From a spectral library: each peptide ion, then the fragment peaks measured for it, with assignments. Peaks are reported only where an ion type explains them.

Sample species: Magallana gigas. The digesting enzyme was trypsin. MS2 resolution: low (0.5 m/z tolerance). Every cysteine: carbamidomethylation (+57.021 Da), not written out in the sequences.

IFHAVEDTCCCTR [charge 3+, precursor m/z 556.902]
276.27	54	y2
378.86	154	y5(2+)
429.31	134	y6(2+)
436.20	193	y3
448.40	108	b8-18(2+)
456.89	999	b8(2+)
469.19	55	b4
486.56	113	y7(2+)
528.37	205	b9-18(2+)
537.39	230	b9(2+)
568.24	53	b5
596.21	510	y4
597.24	98	y4 isotope
608.41	90	b10-18(2+)
617.40	60	b10(2+)
695.94	136	y11-18(2+)
697.38	149	b6 or b11(2+)
756.26	169	y5
757.27	45	y5 isotope
812.40	70	b7
913.43	79	b8
Conf.: 99%

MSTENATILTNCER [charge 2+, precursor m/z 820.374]
464.19	89	y3
578.31	240	y4
606.45	60	a6
634.36	61	b6
679.33	469	y5
680.35	79	y5 isotope
711.29	55	y12(2+)
717.33	70	b7-18
774.43	82	y6-18
775.41	173	y6-17
792.43	999	y6
793.48	305	y6 isotope
811.57	301	prec-18(2+)
830.36	120	b8-18
848.35	117	b8
905.44	262	y7
906.46	81	y7 isotope
943.49	139	b9-18
961.49	87	b9
1006.52	327	y8
1007.59	116	y8 isotope
1044.44	66	b10-18
1077.50	85	y9
1191.69	100	y10
Conf.: 99%

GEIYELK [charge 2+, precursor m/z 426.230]
159.09	100	a2
187.08	306	b2
260.29	45	y2
272.15	72	a3
300.20	142	b3
389.37	60	y3
417.18	787	prec-18(2+)
463.37	31	b4
552.33	508	y4
553.34	81	y4 isotope
592.28	50	b5
665.43	999	y5
666.42	194	y5 isotope
705.45	58	b6
Conf.: 95%